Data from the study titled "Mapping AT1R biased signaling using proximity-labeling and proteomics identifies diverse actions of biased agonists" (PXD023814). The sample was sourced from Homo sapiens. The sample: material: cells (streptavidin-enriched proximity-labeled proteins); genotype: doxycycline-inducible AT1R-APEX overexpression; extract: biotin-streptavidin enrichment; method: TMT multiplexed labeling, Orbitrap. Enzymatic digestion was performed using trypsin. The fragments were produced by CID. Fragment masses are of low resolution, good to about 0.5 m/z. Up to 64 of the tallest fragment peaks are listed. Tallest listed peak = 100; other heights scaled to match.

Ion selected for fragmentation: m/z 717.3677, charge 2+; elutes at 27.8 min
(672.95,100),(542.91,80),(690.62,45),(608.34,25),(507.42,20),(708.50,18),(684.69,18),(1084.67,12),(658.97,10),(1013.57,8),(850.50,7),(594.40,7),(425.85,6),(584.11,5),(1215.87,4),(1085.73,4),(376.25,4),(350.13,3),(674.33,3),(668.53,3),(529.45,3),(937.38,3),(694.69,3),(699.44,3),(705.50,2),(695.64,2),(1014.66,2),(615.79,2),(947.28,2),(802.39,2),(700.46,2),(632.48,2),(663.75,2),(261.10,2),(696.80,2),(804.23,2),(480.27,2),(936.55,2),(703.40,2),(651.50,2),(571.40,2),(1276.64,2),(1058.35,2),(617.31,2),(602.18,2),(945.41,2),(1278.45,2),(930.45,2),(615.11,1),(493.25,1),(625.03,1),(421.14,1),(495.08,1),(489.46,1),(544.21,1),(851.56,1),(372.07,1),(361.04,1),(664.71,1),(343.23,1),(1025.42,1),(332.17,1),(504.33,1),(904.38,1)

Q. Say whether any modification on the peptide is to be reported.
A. Yes. Reportable: a TMT 6/10/11-plex tag on the N-terminus.

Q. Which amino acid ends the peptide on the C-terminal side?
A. Alanine (A)

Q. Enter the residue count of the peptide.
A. 10 residues long.

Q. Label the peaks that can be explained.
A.
y3+ +MEA 350.13
y5+ +YA 584.11
b3+ +[+229.1629]-IHQ 608.34
b5+ +IE 850.50
b5++ 425.85
b6+ +Y 1013.57
b6++ 507.42
b7+ +A 1084.67
b7++ 542.91
b9++ +ME 672.95
y8-NH3+ 937.38
precursor-H2O++ 708.50
b5+ M+1 851.56
b6+ M+1 1014.66
b7+ M+1 1085.73

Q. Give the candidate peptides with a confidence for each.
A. {"[+229.1629]-IHQIEYAMEA": 0.99}

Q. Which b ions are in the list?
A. b3, b5, b6, b7 and b9.

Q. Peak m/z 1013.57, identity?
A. You are looking at b6+ at m/z 1013.57, which corresponds to the first 6 residues (IHQIEY), charge 1+.

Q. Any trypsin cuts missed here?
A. No missed cleavages.